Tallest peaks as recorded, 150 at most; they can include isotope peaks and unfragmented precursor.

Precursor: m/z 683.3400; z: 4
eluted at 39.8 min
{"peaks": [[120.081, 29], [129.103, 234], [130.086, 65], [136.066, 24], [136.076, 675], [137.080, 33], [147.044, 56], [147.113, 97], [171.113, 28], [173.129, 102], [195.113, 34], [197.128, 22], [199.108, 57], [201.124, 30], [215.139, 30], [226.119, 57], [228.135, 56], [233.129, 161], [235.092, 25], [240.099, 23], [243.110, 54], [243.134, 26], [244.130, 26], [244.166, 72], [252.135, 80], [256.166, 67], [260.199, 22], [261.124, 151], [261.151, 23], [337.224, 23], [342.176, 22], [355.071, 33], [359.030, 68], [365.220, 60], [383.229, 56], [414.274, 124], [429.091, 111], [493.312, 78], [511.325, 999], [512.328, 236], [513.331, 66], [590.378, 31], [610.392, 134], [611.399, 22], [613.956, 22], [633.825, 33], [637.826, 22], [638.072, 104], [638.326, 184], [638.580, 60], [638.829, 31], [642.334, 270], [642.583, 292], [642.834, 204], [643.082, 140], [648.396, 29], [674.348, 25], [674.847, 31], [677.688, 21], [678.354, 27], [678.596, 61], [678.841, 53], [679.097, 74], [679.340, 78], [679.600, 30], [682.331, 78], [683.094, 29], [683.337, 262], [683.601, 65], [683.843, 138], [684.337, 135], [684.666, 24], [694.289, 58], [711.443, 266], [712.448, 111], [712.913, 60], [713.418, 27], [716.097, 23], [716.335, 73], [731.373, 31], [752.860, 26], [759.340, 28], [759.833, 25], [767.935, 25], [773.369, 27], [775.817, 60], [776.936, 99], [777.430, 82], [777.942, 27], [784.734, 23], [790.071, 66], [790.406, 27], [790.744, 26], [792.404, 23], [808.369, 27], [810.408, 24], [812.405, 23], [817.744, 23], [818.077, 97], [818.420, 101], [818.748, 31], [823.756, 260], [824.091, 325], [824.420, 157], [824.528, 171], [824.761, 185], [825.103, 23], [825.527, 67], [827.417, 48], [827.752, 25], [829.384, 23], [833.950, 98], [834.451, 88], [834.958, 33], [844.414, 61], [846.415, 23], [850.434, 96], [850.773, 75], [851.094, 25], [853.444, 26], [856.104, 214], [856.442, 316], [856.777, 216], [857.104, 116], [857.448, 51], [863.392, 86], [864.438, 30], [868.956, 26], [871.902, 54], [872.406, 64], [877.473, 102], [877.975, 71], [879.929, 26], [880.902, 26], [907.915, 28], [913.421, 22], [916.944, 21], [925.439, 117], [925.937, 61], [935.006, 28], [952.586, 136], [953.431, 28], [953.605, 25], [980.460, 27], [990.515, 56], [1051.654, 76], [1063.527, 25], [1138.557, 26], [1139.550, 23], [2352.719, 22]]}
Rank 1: YPTDKEQ(deam)NSNEEDKVQLTVPPGIK
Confidence: toss-up
Also possible: YPTDKEQNSNEEDKVQLTVPPGIK via the M+1 peak - toss-up; YPTDKEQN(deam)SNEEDKVQLTVPPGIK - long shot
Organism: Homo sapiens
Neutral mass: 2729.331 Da
Ions assigned (top candidate):
ion	m/z
y1-H2O	129.10
y1-NH3	130.09
imm(Y)	136.08
imm(Y) M+1	137.08
y1	147.11
int GI	171.11
int TV-CO	173.13
int PP	195.11
int VP	197.13
int PT	199.11
int TV	201.12
int LT	215.14
int VQ	228.14
a2	233.13
int DK	244.13
int PPG	252.14
y5(2+)	256.17
y2	260.20
b2	261.12
int PPGI	365.22
y4	414.27
y5	511.33
y5 M+1	512.33
y5 M+2	513.33
y11(2+)	590.38
y6	610.39
y6 M+1	611.40
y23(4+)	642.58
y23(4+) M+1	642.83
y23(4+) M+2	643.08
precursor-H2O(4+)	678.84
precursor-H2O(4+) M+1	679.10
y7	711.44
y7 M+1	712.45
y14-H2O(2+)	767.94
y14(2+)	776.94
y8	824.53
y8 M+1	825.53
y15(2+)	833.95
y15(2+) M+1	834.45
y15(2+) M+2	834.96
y16-NH3(2+)	868.96
y16(2+)	877.47
y16(2+) M+1	877.98
y9	952.59
y10	1051.65

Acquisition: Derived from Homo sapiens. Cleaved with trypsin. Spectra were acquired by HCD fragmentation.